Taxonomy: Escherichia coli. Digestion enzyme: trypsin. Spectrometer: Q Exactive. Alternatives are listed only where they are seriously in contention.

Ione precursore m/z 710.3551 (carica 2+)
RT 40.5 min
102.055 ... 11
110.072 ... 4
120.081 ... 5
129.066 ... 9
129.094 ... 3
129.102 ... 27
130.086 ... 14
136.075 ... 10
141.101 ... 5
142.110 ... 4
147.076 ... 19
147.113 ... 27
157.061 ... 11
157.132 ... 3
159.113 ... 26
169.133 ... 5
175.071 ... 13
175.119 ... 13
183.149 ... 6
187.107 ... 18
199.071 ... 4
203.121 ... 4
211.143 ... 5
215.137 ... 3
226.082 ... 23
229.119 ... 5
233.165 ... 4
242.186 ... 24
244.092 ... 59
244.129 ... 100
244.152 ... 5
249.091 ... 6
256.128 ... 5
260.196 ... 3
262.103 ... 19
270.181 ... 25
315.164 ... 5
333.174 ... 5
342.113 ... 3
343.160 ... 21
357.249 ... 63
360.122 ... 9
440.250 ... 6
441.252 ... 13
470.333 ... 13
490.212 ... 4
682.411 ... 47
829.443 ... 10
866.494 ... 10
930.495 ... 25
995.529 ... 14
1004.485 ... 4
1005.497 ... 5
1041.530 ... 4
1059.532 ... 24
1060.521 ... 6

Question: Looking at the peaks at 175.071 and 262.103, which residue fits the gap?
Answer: Taking the difference yields 87.032, in agreement with serine (S), residue mass 87.032.

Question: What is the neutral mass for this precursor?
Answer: 1418.696 Da, where the mass equals 2 times (m/z − 1.00728).

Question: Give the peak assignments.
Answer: {"147.113": "y1 +K", "260.196": "y2 +L", "357.249": "y3 +P", "470.333": "y4 +L", "682.411": "y6 +PD", "829.443": "y7 +M[Oxidation]", "930.495": "y8 +T", "1059.532": "y9 +E", "175.071": "b2 +SS", "262.103": "b3 +S", "490.212": "b5 +VE", "129.102": "y1-H2O", "130.086": "y1-NH3", "242.186": "y2-H2O", "866.494": "y8-CH4SO", "1041.530": "y9-H2O", "157.061": "b2-H2O", "244.092": "b3-H2O", "343.160": "b4-H2O", "147.076": "a2", "159.113": "int(SV-CO)", "183.149": "int(LP-CO)", "187.107": "int(SV)", "211.143": "int(LP)", "229.119": "int(VE)", "249.091": "int(TM[Oxidation])", "360.122": "int(M[Oxidation]PD)", "102.055": "immonium E"}

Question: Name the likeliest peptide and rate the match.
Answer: SSSVETM[Oxidation]PDLPLK, 0.99

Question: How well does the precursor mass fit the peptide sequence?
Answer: The deviation from the calculated m/z of 710.3554 is -0.5 ppm.